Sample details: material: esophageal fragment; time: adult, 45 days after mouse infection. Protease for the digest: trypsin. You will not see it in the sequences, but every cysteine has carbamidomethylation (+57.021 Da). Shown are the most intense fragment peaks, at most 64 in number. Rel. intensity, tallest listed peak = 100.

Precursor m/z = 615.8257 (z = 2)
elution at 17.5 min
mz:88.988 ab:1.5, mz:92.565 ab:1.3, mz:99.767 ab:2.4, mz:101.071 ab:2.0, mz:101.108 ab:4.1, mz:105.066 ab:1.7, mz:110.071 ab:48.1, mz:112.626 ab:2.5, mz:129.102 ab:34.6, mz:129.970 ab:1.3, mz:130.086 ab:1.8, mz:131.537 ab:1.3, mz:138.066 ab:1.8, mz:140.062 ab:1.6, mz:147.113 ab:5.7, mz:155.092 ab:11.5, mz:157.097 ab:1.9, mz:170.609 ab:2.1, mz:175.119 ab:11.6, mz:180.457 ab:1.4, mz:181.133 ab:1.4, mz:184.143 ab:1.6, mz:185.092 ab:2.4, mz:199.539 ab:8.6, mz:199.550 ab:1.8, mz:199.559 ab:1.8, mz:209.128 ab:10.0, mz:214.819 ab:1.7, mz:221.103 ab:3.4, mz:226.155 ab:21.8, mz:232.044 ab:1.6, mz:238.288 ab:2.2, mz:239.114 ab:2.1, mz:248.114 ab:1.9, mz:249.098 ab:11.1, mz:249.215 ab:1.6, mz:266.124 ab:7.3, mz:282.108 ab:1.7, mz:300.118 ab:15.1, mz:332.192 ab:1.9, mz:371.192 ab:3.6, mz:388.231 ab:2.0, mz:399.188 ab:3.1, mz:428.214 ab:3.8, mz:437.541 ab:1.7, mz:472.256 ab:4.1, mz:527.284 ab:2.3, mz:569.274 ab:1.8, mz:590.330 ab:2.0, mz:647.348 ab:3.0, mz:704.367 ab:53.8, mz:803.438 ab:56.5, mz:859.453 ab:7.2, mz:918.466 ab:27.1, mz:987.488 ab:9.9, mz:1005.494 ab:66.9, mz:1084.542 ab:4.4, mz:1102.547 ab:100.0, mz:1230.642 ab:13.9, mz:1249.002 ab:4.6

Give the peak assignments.
y1: 175.119
y3: 388.231
y5: 590.330
y6: 647.348
y7: 704.367
y8: 803.438
y9: 918.466
y10: 1005.494
y11: 1102.547
b2: 226.155
b4: 428.214
b5: 527.284
y4-NH3: 472.256
y10-H2O: 987.488
y11-H2O: 1084.542
b2-NH3: 209.128
a1: 101.108
parent: 1230.642
internal VG-CO: 129.102
internal VG: 157.097
internal PS: 185.092
internal PSD-H2O: 282.108
internal PSD: 300.118
internal PSDV: 399.188

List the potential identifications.
1) KPSDVGGTTVNR (0.99)

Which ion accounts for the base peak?
The signal at m/z 1102.547 is annotated y11: the last 11 residues (PSDVGGTTVNR), charge 1+.

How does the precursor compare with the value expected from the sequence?
The calculated m/z comes out at 615.8255, for an error of +0.4 ppm.

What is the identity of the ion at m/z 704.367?
The signal at m/z 704.367 corresponds to y7, namely the last 7 residues (GGTTVNR), charge 1+.